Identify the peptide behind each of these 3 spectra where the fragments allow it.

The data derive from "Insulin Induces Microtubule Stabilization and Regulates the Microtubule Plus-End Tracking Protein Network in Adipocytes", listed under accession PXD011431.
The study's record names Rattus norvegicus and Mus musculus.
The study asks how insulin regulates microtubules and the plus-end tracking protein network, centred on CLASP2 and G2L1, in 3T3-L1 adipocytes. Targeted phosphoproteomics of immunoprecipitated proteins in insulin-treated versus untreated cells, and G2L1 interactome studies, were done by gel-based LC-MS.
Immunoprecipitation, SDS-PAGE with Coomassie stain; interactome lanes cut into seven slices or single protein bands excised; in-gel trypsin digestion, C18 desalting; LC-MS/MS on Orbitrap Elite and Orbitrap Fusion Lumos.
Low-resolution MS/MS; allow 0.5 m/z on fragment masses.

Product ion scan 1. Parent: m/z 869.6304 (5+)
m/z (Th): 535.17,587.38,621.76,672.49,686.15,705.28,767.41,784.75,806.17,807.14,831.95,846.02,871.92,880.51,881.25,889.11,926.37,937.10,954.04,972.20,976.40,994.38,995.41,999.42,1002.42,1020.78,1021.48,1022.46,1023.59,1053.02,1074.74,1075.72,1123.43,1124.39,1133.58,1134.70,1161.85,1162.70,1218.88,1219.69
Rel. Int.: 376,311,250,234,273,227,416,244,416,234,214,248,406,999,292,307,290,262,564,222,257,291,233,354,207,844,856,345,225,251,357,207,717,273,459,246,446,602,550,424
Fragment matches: -
Peptide candidates: no reliable match

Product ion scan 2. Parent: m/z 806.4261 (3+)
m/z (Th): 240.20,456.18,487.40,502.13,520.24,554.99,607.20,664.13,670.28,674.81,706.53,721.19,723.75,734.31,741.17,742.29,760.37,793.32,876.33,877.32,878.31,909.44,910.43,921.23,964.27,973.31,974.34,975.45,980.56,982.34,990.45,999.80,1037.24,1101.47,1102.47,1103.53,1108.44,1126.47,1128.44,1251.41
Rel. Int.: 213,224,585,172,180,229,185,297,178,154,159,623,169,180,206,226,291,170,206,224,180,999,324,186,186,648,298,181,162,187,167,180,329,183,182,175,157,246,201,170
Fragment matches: -
Peptide candidates: no reliable match

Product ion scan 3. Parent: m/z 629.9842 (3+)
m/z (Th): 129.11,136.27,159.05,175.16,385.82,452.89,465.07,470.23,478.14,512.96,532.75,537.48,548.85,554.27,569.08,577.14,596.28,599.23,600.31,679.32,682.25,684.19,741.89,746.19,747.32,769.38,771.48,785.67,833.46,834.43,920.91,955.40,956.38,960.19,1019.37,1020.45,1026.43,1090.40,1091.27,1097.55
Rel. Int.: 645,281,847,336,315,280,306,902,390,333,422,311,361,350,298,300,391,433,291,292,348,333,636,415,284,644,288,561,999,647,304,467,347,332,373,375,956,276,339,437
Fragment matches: -
Peptide candidates: unidentified